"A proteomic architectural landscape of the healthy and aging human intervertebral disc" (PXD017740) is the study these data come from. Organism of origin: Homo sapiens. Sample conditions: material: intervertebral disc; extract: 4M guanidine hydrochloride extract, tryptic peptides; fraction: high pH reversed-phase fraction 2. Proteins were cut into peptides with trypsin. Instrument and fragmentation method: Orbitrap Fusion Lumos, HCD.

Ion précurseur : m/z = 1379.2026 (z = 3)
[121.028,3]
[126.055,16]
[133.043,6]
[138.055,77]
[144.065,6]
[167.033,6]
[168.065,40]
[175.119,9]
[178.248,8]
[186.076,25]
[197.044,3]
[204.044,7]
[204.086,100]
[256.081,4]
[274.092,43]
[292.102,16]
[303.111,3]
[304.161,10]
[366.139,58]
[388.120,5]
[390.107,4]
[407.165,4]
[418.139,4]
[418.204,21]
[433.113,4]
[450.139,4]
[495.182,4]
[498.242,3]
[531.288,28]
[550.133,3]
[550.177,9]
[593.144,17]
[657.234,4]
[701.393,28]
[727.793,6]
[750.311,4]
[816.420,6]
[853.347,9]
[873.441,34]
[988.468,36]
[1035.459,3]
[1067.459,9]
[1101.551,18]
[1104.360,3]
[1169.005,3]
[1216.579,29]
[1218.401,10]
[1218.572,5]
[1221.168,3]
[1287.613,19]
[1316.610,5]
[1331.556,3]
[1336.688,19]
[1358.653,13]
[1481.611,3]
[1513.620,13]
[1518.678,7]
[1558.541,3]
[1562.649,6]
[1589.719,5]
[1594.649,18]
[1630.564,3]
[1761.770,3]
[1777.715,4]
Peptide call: (+43.01)-C(+57.02)DNC(+57.02)PYNHNPDQADTDNNGEGDAC(+57.02)AADIDGDGILNER - 90%
Monoisotopic mass: 4134.5883 Da
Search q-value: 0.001
Protein's organism: Homo sapiens
Neutral mass: 4134.586 Da
Order not fixed by the main ion series: D2-N3, P5-H8, P10-Q12, A13-E20, G21-D22, G32-I33
Interpreted peaks: {"133.043": "immonium C(cam)", "175.119": "y1", "204.044": "b1", "303.111": "int. AC(+57.02)A", "304.161": "y2", "390.107": "int. DNC(+57.02)", "418.139": "int. DAC(+57.02)A", "418.204": "y3", "433.113": "b3", "531.288": "y4", "593.144": "b4", "701.393": "y6", "816.420": "y7", "873.441": "y8", "988.468": "y9", "1101.551": "y10", "1104.360": "b8", "1216.579": "y11", "1218.401": "b9", "1287.613": "y12", "1358.653": "y13", "1518.678": "y14", "1558.541": "b12", "1589.719": "y15", "1761.770": "y17"}